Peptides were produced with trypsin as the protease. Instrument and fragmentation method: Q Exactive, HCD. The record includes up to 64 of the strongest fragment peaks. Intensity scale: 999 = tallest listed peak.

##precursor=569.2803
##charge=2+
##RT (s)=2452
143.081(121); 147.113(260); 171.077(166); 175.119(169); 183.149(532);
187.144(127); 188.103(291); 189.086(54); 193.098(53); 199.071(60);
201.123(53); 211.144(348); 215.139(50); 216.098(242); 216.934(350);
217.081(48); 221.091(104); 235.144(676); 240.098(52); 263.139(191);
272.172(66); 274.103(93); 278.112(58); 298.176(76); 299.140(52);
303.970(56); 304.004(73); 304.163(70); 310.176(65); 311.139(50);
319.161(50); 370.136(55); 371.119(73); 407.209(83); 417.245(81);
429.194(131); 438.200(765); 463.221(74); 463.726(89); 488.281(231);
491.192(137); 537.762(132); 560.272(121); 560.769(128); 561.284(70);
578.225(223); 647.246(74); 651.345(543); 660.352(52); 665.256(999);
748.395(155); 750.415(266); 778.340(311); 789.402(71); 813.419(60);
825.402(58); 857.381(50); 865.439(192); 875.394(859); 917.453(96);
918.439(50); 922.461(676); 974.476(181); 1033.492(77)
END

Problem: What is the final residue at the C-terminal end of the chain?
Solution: Arginine, R.

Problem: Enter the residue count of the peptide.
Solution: 10 amino acid residues.

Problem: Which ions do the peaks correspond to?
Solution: [(175.12, "y1"), (188.10, "a2"), (199.07, "b2-NH3"), (216.10, "b2"), (274.10, "internal TGD"), (304.16, "y2"), (370.14, "b4-H2O"), (371.12, "b4-NH3"), (417.25, "y3"), (488.28, "y4"), (560.27, "p-H2O++"), (560.77, "p-NH3++"), (651.35, "y5"), (750.42, "y6"), (865.44, "y7"), (922.46, "y8")]

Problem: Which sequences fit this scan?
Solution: NTGDVYALER
Certainty: 99%
Close rivals: none

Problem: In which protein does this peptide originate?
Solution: Cadherin-5 (CDH5, Q6URK6), residues 96 to 105.

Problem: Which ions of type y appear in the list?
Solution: y1, y2, y3, y4, y5, y6, y7 and y8.